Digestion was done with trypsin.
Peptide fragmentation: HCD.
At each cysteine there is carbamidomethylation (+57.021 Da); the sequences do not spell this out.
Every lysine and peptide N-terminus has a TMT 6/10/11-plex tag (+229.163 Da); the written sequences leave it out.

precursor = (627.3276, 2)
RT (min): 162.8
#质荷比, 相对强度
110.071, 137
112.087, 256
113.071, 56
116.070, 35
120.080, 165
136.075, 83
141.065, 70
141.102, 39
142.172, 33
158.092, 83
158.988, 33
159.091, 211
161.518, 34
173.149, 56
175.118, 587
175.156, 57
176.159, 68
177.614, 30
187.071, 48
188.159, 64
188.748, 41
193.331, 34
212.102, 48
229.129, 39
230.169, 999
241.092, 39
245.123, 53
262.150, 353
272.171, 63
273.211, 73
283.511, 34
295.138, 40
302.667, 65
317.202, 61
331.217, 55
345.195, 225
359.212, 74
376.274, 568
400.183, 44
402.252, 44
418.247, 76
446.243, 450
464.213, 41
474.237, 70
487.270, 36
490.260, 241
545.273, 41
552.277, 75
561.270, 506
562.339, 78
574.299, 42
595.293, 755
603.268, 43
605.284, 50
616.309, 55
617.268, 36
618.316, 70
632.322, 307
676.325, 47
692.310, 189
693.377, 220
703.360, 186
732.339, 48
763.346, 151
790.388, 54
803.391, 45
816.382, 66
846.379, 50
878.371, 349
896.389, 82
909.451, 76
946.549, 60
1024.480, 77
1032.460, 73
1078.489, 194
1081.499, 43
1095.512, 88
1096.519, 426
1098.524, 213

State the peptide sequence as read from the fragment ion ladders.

Precursor neutral mass is 1252.641 Da (m/z 627.3276, charge state 2+).

y-ion ladder, read starting at the C-terminus, from H2O plus a proton (19.018):
y1 376.274: +357.256 = K(+229.16)
y? 562.339: +186.065 = perhaps W, or A + D, or E + G (order unknown)
y? 693.377: +131.038 = M
y? 909.451: +216.074 = perhaps D + T, or E + S (order unknown)
From: last y ion; to: whole peptide (MH+); difference: 344.20 = D with the terminal +229.16

b series | from N-terminus | start H+ (1.007):
b1 345.195: +344.188 = D with the terminal +229.16
b2 446.243: +101.048 = T
b3 561.270: +115.027 = D
b4 692.310: +131.040 = M
b5 763.346: +71.036 = A
b6 878.371: +115.025 = D
Interval from the last b ion to the full peptide (MH+ less H2O): 357.27 = K(+229.16)

The matching peptide is DTDMADK; 1252.637 Da is its calculated mass.

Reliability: high
Peaks accounted for:
230.17 tag ion
376.27 y1
561.27 b3
446.24 b2
878.37 b6
345.20 b1
693.38 y4
692.31 b4
763.35 b5
562.34 y3
418.25 a2
909.45 y6
618.32 p-H2O++
317.20 a1
790.39 y5-H2O